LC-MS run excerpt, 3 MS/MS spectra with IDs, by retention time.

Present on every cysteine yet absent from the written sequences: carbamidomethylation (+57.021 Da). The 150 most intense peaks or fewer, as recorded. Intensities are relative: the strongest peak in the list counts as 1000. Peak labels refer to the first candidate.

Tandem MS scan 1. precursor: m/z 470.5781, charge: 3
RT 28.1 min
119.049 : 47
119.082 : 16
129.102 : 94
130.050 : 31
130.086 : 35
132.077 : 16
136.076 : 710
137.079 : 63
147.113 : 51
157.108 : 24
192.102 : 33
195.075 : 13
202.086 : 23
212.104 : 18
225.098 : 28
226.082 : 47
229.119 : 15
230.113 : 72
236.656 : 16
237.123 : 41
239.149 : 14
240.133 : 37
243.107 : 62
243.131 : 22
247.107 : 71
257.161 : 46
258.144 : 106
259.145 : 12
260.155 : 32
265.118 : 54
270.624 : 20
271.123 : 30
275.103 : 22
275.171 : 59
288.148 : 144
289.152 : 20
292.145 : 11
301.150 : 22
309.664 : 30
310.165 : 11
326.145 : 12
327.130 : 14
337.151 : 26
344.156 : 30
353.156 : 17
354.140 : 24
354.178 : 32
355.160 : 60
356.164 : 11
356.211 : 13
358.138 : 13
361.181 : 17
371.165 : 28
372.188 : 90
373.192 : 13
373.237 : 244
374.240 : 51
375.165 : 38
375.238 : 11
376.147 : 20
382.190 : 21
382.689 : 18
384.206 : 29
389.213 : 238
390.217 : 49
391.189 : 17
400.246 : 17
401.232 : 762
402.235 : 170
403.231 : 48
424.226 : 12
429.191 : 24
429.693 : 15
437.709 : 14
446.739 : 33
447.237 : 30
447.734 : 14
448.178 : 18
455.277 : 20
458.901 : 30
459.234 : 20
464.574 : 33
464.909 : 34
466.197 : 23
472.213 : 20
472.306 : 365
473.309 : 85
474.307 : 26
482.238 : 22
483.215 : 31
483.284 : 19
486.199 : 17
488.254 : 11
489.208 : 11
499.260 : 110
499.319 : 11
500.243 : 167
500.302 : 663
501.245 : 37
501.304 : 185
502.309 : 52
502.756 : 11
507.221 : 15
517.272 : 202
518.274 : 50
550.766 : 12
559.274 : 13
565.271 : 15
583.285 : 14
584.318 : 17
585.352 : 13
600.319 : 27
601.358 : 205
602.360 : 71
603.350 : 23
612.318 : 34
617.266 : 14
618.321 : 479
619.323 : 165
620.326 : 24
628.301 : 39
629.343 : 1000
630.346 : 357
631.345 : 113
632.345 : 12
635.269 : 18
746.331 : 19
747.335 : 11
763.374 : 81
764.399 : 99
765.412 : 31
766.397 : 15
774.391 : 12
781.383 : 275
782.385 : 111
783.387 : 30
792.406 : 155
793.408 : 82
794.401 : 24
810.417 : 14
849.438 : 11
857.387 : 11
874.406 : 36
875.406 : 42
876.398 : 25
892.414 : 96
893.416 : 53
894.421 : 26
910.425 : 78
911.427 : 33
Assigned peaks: 129.10 y1-H2O, 130.09 y1-NH3, 136.08 Imm-Y, 137.08 Imm-Y isotope, 147.11 y1, 212.10 int(TQ-H2O), 229.12 int(VE), 230.11 int(TQ), 237.12 int(YT-CO), 243.11 int(QN), 247.11 int(YT-H2O), 257.16 y2-H2O, 258.14 y2-NH3, 259.15 y2-NH3 isotope, 260.16 a2, 265.12 int(YT), 271.12 b2-NH3, 275.17 y2, 288.15 b2, 289.15 b2 isotope, 301.15 y5-NH3^2, 309.66 y5^2, 310.17 y5^2 isotope, 326.15 int(TQN-H2O), 344.16 int(TQN), 371.17 int(QNQ), 372.19 y3-NH3, 373.19 y3-NH3 isotope, 373.24 a3, 374.24 a3 isotope, 382.19 y6-H2O^2, 382.69 y6-H2O^2 isotope, 384.21 b3-NH3, 389.21 y3, 390.22 y3 isotope, 401.23 b3, 402.24 b3 isotope, 464.57 precursor-H2O^3, 464.91 precursor-H2O^3 isotope, 472.21 int(TQNQ), 472.31 a4, 473.31 a4 isotope, 474.31 a4 2nd isotope, 499.26 y4-H2O, 500.24 y4-NH3, 500.30 b4, 501.25 y4-NH3 isotope, 501.30 b4 isotope, 502.31 b4 2nd isotope, 507.22 int(YTQN), 517.27 y4, 518.27 y4 isotope, 559.27 b9-H2O^2, 612.32 b5-NH3, 618.32 y5, 619.32 y5 isotope, 620.33 y5 2nd isotope, 629.34 b5, 630.35 b5 isotope, 631.35 b5 2nd isotope, 632.35 b5 3rd isotope, 763.37 y6-H2O, 774.39 b6-H2O, 781.38 y6, 782.39 y6 isotope, 783.39 y6 2nd isotope, 792.41 b6, 793.41 b6 isotope, 892.41 y7-H2O, 893.42 y7-H2O isotope, 894.42 y7-H2O 2nd isotope, 910.43 y7, 911.43 y7 isotope
Likeliest peptide: RMLVEYTQNQK
Assignment confidence: almost certain, 99%
Mods: none; Error: -0.6 ppm; Order not shown by the fragments: R1-M2

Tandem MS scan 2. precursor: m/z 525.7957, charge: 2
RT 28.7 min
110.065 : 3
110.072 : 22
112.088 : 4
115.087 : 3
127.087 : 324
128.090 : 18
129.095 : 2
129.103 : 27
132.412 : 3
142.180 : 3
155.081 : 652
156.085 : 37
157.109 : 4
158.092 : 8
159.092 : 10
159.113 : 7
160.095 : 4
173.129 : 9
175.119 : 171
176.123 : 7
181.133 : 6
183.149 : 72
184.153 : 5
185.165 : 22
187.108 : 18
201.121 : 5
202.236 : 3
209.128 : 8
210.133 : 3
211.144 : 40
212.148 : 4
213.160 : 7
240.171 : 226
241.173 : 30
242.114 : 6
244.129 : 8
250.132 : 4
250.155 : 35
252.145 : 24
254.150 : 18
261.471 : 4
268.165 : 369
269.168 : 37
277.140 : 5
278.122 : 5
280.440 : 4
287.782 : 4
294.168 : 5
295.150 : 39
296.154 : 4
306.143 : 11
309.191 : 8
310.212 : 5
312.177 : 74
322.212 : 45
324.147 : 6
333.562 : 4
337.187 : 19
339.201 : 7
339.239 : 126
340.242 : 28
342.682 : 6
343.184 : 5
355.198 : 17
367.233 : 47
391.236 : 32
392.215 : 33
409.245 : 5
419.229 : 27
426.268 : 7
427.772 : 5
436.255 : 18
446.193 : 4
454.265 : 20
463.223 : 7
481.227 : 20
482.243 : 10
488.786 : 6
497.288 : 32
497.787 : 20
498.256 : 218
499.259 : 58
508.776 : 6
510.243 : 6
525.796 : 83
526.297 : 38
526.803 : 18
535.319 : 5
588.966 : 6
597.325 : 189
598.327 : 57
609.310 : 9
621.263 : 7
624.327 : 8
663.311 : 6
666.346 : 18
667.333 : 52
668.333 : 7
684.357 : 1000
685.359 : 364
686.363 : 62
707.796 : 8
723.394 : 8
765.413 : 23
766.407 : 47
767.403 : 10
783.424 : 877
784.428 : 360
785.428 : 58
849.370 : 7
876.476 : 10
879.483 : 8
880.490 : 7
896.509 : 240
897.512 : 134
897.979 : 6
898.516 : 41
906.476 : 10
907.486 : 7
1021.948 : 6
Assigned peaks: 110.07 Imm-H, 112.09 Imm-R-NH3, 127.09 a2, 128.09 a2 isotope, 129.10 a2 2nd isotope, 155.08 b2, 156.09 b2 isotope, 157.11 y1-H2O, 158.09 y1-NH3, 159.09 Imm-W, 159.11 int(VS-CO), 175.12 y1, 176.12 y1 isotope, 183.15 int(PI-CO), 184.15 int(PI-CO) isotope, 185.17 int(IV-CO), 187.11 int(VS), 211.14 int(PI), 212.15 int(PI) isotope, 213.16 int(IV), 240.17 a3, 241.17 a3 isotope, 250.16 b3-H2O, 268.17 b3, 269.17 b3 isotope, 294.17 y2-H2O, 295.15 y2-NH3, 296.15 y2-NH3 isotope, 310.21 int(PIV), 312.18 y2, 324.15 int(WH), 339.24 a4, 340.24 a4 isotope, 342.68 y5^2, 343.18 y5^2 isotope, 367.23 b4, 392.22 y6^2, 426.27 a5, 436.26 b5-H2O, 454.27 b5, 481.23 y3-NH3, 497.29 y8^2, 497.79 y8^2 isotope, 498.26 y3, 499.26 y3 isotope, 510.24 int(SVWH), 525.80 precursor^2, 526.30 precursor^2 isotope, 526.80 precursor^2 2nd isotope, 535.32 b6-H2O, 597.33 y4, 598.33 y4 isotope, 666.35 y5-H2O, 667.33 y5-NH3, 668.33 y5-NH3 isotope, 684.36 y5, 685.36 y5 isotope, 686.36 y5 2nd isotope, 765.41 y6-H2O, 783.42 y6, 784.43 y6 isotope, 785.43 y6 2nd isotope, 876.48 b8, 879.48 y7-NH3, 880.49 y7-NH3 isotope, 896.51 y7, 897.51 y7 isotope, 898.52 y7 2nd isotope
Likeliest peptide: GPIVSVWHR
Assignment confidence: almost certain, 99%
Mods: none; Error: -0.2 ppm; Order not shown by the fragments: none

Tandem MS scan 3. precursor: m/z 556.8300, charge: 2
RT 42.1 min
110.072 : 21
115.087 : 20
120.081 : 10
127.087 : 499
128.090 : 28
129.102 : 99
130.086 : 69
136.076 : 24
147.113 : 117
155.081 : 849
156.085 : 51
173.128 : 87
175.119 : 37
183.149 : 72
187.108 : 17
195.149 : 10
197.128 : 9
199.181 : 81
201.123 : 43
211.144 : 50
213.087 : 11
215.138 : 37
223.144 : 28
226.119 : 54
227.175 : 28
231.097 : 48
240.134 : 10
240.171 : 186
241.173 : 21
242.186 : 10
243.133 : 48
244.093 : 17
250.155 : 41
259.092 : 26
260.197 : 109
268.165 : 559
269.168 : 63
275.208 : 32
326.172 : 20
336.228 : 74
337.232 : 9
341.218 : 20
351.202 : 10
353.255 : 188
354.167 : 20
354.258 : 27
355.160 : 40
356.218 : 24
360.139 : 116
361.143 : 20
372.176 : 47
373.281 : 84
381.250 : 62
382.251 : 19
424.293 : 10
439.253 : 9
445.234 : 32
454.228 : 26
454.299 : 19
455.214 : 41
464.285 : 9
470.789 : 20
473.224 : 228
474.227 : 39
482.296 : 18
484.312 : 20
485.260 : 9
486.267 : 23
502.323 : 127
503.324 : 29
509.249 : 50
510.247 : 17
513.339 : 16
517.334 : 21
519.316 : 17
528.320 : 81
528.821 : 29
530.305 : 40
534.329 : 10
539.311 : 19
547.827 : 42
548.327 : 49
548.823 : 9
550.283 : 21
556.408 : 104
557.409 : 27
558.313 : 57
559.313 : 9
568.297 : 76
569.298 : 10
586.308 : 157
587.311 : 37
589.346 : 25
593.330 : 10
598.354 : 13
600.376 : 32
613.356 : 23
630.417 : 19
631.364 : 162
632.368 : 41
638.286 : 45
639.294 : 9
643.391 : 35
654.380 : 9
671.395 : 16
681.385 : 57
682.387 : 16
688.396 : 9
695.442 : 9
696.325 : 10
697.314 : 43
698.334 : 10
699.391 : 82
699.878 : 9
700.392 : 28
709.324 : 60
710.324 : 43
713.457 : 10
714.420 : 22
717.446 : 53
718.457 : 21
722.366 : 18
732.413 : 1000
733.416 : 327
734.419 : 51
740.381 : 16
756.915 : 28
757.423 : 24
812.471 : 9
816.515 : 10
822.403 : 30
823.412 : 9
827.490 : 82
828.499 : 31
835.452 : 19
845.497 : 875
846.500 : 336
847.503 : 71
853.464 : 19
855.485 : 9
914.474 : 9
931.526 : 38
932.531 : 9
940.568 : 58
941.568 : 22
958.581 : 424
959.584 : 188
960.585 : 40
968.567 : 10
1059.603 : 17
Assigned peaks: 127.09 a2, 128.09 a2 isotope, 129.10 y1-H2O, 130.09 y1-NH3, 147.11 y1, 155.08 b2, 156.09 b2 isotope, 183.15 int(PL-CO), 197.13 int(LT-H2O), 199.18 int(LL-CO), 211.14 int(PL), 213.09 int(TE-H2O), 215.14 int(LT), 227.18 int(LL), 231.10 int(TE), 240.17 a3, 241.17 a3 isotope, 242.19 y2-H2O, 243.13 int(EL), 250.16 b3-H2O, 259.09 int(EE), 260.20 y2, 268.17 b3, 269.17 b3 isotope, 353.26 a4, 354.17 int(EEL-H2O), 354.26 a4 isotope, 356.22 int(ELI), 360.14 int(TEE), 361.14 int(TEE) isotope, 372.18 int(EEL), 373.28 y3, 381.25 b4, 382.25 b4 isotope, 454.30 a5, 464.29 b5-H2O, 470.79 y8-H2O^2, 473.22 int(LTEE), 474.23 int(LTEE) isotope, 482.30 b5, 484.31 y4-H2O, 485.26 int(EELI), 502.32 y4, 503.32 y4 isotope, 519.32 y9-H2O^2, 528.32 y9^2, 528.82 y9^2 isotope, 547.83 precursor-H2O^2, 548.33 precursor-H2O^2 isotope, 593.33 b6-H2O, 613.36 y5-H2O, 631.36 y5, 632.37 y5 isotope, 722.37 b7-H2O, 732.41 y6, 733.42 y6 isotope, 734.42 y6 2nd isotope, 740.38 b7, 827.49 y7-H2O, 828.50 y7-H2O isotope, 835.45 b8-H2O, 845.50 y7, 846.50 y7 isotope, 847.50 y7 2nd isotope, 853.46 b8, 940.57 y8-H2O, 941.57 y8-H2O isotope, 958.58 y8, 959.58 y8 isotope, 960.59 y8 2nd isotope
Likeliest peptide: GPLLTEELIK
Assignment confidence: almost certain, 99%
Mods: none; Error: -3.1 ppm; Order not shown by the fragments: none

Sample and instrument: The sample analysed here came from Homo sapiens. MS2 fragmentation method: HCD.